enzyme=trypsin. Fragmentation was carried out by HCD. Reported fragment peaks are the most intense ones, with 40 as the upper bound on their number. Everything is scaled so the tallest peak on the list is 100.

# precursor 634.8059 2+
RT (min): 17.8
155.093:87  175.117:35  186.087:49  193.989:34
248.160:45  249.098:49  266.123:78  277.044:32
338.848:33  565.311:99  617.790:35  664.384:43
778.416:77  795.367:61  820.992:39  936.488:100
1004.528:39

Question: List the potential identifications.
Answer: ANM[Oxidation]GTNVYVQR, 0.99

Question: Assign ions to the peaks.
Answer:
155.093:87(n/a)  175.117:35(y1)  186.087:49(b2)  193.989:34(n/a)
248.160:45(n/a)  249.098:49(n/a)  266.123:78(n/a)  277.044:32(n/a)
338.848:33(n/a)  565.311:99(y4)  617.790:35(n/a)  664.384:43(y5)
778.416:77(y6)  795.367:61(n/a)  820.992:39(n/a)  936.488:100(y8)
1004.528:39(n/a)

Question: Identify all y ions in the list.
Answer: y1, y4, y5, y6 and y8.

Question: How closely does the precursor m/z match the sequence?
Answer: The theoretical value, m/z 634.8062, yields a relative error of -0.5 ppm.

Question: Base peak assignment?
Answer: The ion at m/z 936.488 is y8, corresponding to the last 8 residues (GTNVYVQR), charge 1+.

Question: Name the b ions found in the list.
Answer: b2.